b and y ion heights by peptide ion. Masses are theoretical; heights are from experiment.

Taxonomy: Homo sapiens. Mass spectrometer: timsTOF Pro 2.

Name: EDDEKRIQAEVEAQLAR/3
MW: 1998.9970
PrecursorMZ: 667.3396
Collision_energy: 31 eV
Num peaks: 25
487.299 61 y4
489.146 39 b4
507.746 63 b8++
543.265 49 b9++
558.336 51 y5
607.786 55 b10++
617.241 46 b5
657.320 69 b11++
687.378 100 y6
692.389 66 y12++
721.842 52 b12++
756.436 51 y13++
773.342 25 b6
786.447 39 y7
820.958 27 y14++
821.389 57 b14++
877.931 14 b15++
878.471 51 y15++
886.427 54 b7
915.489 30 y8
935.984 15 y16++
986.527 38 y9
1214.565 15 b10
1227.669 41 y11
1313.633 31 b11

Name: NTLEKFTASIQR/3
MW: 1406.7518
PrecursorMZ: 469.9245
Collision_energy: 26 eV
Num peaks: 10
303.178 77 y2
416.262 59 y3
503.294 100 y4
540.296 74 y9++
574.331 56 y5
596.838 68 y10++
675.378 59 y6
733.388 77 b6
822.447 85 y7
905.473 17 b8

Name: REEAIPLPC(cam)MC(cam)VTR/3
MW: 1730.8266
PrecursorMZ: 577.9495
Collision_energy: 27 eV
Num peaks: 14
286.151 41 b2
413.672 37 y6++
415.194 21 b3
462.198 79 y7++
486.231 58 b4
535.266 27 y4
599.291 36 b10++
599.315 100 b5
666.306 29 y5
809.452 26 b7
826.337 14 y6
923.390 41 y7
1036.474 25 y8
1133.526 22 y9

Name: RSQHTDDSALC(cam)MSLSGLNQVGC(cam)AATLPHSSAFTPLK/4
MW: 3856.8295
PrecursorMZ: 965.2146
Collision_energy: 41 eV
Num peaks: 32
372.199 100 b3
509.258 24 b4
556.260 54 b10++
636.275 87 b11++
676.403 48 y6
701.796 62 b12++
720.896 57 y14++
725.333 32 b6
745.312 73 b13++
763.435 70 y7
800.911 47 y15++
801.854 23 b14++
829.422 72 y16++
840.359 42 b7
845.370 52 b15++
850.467 29 y8
930.422 52 b17++
942.985 51 y18++
987.526 61 y9
998.429 43 b9
1000.007 51 y19++
1051.473 59 b19++
1056.549 37 y20++
1084.579 28 y10
1085.060 60 y21++
1111.513 35 b10
1128.576 55 y22++
1185.118 72 y23++
1197.663 52 y11
1228.634 48 y24++
1294.154 51 y25++
1374.169 23 y26++

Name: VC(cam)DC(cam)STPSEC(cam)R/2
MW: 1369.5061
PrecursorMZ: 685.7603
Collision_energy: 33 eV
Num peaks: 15
260.106 18 b2
335.150 10 y2
375.133 38 b3
464.192 16 y3
535.164 14 b4
551.224 12 y4
622.196 15 b5
648.277 100 y5
723.244 7 b6
749.325 20 y6
836.357 31 y7
907.328 5 b8
996.387 29 y8
1111.414 30 y9
1271.445 10 y10

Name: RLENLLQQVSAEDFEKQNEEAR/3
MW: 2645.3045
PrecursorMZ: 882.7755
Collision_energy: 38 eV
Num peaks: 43
270.192 47 b2
375.199 21 y3
399.235 47 b3
437.723 51 y7++
498.285 36 b8++
502.244 32 y8++
504.241 42 y4
513.278 34 b4
547.819 34 b9++
575.778 47 y9++
591.336 39 b10++
618.284 46 y5
626.362 42 b5
626.854 38 b11++
633.291 39 y10++
733.331 73 y12++
739.446 100 b6
746.343 38 y6
776.847 37 y13++
822.423 58 b14++
826.382 44 y14++
867.505 25 b7
874.438 36 y7
886.944 34 b15++
890.411 47 y15++
995.563 10 b8
1003.480 20 y8
1015.021 14 b17++
1067.524 37 y18++
1072.043 18 b18++
1094.632 16 b9
1124.546 6 y19++
1150.549 25 y9
1181.664 22 b10
1189.067 49 y20++
1201.085 30 b20++
1236.604 23 b21++
1245.609 18 y21++
1265.576 16 y10
1381.743 19 b12
1394.618 32 y11
1465.655 29 y12
1552.687 16 y13

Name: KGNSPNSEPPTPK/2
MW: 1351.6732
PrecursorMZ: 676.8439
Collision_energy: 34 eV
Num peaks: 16
244.166 67 y2
387.199 21 b4
442.266 48 y4
484.251 100 b5
539.319 39 y5
598.294 54 b6
668.361 28 y6
755.393 25 y7
814.369 43 b8
869.436 59 y8
911.422 53 b9
966.489 8 y9
1053.521 30 y10
1109.522 63 b11
1206.575 22 b12
1224.585 17 y12

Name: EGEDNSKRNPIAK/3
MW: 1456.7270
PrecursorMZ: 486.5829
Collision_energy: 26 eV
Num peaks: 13
331.234 25 y3
413.767 52 y7++
428.287 39 y4
457.283 75 y8++
514.304 83 y9++
564.257 36 b10++
571.817 100 y10++
636.339 47 y11++
656.318 38 b12++
664.849 95 y12++
698.431 43 y6
913.558 14 y8
1030.455 20 b9

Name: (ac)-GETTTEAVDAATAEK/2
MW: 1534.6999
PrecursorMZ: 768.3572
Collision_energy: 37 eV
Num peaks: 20
229.082 47 b2
276.155 34 y2
330.130 44 b3
347.193 32 y3
431.177 36 b4
448.240 62 y4
519.277 49 y5
532.225 69 b5
590.314 51 y6
661.268 38 b6
705.341 62 y7
732.305 45 b7
804.410 53 y8
831.373 29 b8
875.447 100 y9
1004.490 69 y10
1017.437 27 b10
1105.537 44 y11
1206.585 50 y12
1307.633 42 y13

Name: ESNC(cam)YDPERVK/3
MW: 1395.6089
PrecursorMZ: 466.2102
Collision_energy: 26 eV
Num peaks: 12
246.181 31 y2
314.692 33 y5++
372.206 32 y6++
402.282 14 y3
453.738 21 y7++
491.155 19 b4
531.325 15 y4
533.753 52 y8++
628.378 100 y5
743.405 32 y6
906.468 22 y7
1066.499 13 y8

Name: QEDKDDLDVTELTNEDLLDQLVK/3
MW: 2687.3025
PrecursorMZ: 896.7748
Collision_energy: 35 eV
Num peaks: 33
373.135 22 b3
480.201 78 b8++
487.324 34 y4
529.735 50 b9++
580.259 43 b10++
602.351 34 y5
616.257 25 b5
644.343 72 y11++
644.781 100 b11++
700.885 48 y12++
701.323 51 b12++
715.435 22 y6
731.284 48 b6
751.846 54 b13++
765.406 45 y13++
808.868 52 b14++
828.519 71 y7
873.389 27 b15++
943.546 30 y8
959.395 39 b8
987.445 45 b17++
1043.987 65 b18++
1058.464 61 b9
1072.589 15 y9
1101.500 48 b19++
1159.511 6 b10
1186.631 35 y10
1271.606 33 b22++
1280.629 32 y22++
1287.679 45 y11
1288.554 41 b11
1400.763 11 y12
1401.638 5 b12

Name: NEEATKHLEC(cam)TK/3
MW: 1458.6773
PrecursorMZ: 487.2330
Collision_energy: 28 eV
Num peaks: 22
244.093 31 b2
248.160 26 y2
325.663 27 y5++
373.135 19 b3
394.192 29 y6++
408.191 70 y3
458.239 11 y7++
508.763 42 y8++
526.754 24 b9++
537.234 16 y4
544.282 34 y9++
545.220 29 b5
608.803 49 y10++
650.318 76 y5
657.293 4 b11++
673.315 21 b6
673.324 23 y11++
787.377 100 y6
915.472 19 y7
1016.519 10 y8
1052.501 18 b9
1087.556 12 y9

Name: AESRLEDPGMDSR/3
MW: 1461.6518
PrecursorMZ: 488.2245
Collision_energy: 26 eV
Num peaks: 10
262.151 48 y2
331.650 81 y6++
377.178 88 y3
508.218 85 y4
565.240 89 y5
631.793 100 y11++
662.293 39 y6
696.315 45 y12++
801.374 25 b7
955.448 54 b9